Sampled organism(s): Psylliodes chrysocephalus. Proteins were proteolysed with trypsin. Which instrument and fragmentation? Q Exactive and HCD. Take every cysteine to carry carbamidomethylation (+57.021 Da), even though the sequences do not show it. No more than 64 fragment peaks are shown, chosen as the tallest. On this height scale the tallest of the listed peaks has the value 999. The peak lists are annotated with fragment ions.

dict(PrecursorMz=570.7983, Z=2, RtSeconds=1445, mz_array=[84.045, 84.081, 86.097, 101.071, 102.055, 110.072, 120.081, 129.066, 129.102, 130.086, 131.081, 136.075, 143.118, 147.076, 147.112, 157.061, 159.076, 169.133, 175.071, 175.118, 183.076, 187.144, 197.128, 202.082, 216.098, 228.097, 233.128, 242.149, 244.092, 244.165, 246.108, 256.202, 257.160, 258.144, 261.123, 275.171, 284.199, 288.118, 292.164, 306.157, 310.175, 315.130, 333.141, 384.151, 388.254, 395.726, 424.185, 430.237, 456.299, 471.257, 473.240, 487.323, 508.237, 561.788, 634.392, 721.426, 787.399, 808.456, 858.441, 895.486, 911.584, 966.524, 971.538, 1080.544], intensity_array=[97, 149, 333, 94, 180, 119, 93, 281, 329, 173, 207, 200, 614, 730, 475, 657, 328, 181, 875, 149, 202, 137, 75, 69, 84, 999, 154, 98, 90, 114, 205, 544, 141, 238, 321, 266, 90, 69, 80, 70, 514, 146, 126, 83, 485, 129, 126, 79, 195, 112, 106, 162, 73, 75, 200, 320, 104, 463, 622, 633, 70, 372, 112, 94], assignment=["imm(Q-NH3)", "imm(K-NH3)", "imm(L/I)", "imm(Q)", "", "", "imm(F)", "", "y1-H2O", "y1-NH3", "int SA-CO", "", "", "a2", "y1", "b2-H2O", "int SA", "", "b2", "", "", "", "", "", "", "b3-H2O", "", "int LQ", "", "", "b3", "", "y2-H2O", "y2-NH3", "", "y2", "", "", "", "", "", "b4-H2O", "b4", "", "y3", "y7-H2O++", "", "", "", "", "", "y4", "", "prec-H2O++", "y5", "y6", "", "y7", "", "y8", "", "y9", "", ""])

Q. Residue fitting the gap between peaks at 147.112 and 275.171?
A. Gap 128.059: glutamine (Q), residue mass 128.059.

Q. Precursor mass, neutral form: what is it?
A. Mass (neutral) 1139.582 Da, computed as (m/z − 1.00728) × 2.

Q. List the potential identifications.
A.
* SSASSSFVLQK (prob. 99%)

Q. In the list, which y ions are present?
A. y1, y2, y3, y4, y5, y6, y7, y8 and y9.